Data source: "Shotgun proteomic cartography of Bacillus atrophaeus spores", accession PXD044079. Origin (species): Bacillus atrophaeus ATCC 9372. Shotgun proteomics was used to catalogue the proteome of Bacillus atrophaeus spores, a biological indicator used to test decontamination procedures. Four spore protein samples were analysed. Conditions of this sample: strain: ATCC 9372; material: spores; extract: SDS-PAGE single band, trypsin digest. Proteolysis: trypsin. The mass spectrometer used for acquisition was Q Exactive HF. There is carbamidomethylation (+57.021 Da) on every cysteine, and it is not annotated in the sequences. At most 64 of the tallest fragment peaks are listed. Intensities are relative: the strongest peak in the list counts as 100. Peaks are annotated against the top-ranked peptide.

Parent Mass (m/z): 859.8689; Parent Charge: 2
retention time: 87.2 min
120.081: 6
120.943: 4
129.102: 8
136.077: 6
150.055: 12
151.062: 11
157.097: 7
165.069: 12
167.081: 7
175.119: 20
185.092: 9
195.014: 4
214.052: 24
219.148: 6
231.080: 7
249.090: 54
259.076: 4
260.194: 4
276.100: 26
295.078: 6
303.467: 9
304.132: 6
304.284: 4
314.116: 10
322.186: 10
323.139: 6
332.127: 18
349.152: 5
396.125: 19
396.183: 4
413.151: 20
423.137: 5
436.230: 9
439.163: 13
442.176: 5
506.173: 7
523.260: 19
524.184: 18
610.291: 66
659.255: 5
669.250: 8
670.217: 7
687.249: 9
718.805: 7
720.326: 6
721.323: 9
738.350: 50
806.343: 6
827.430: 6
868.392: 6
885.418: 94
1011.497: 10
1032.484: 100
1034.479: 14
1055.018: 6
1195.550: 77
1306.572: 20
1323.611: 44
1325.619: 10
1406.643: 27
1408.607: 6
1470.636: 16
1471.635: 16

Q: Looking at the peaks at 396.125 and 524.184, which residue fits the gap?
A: The step is 128.059; glutamine (Q) has residue mass 128.059 and matches it.

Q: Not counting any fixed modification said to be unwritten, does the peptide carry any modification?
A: Yes. On the peptide: oxidation on M2 and oxidation on M3.

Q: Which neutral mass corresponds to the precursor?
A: Result 1717.723 Da; calc: (m/z − 1.00728) × 2.

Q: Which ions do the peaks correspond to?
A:
| m/z | ion |
|---|---|
| 120.08 | imm. F |
| 136.08 | imm. Y |
| 175.12 | y1 |
| 185.09 | b2-CH4SO |
| 231.08 | b2-H2O |
| 249.09 | b2 |
| 276.10 | internal M[+15.9949]Q |
| 295.08 | internal M[+15.9949]M[+15.9949] |
| 322.19 | y2 |
| 332.13 | b3-CH4SO |
| 349.15 | internal SNF |
| 396.13 | b3 |
| 423.14 | internal M[+15.9949]M[+15.9949]Q |
| 436.23 | y3 |
| 439.16 | internal M[+15.9949]QY |
| 506.17 | b4-H2O |
| 523.26 | y4 |
| 524.18 | b4 |
| 610.29 | y5 |
| 659.26 | a5 |
| 670.22 | b5-NH3 |
| 687.25 | b5 |
| 721.32 | y6-NH3 |
| 738.35 | y6 |
| 868.39 | y7-NH3 |
| 885.42 | y7 |
| 1032.48 | y8 |
| 1195.55 | y9 |
| 1306.57 | y10-NH3 |
| 1323.61 | y10 |
| 1406.64 | y11-CH4SO |
| 1470.64 | y11 |
| 1471.64 | y11 iso1 |

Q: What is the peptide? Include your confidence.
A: TM[+15.9949]M[+15.9949]QYFFQSSNFR, 99%

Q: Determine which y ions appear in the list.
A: y1, y2, y3, y4, y5, y6, y7, y8, y9, y10 and y11.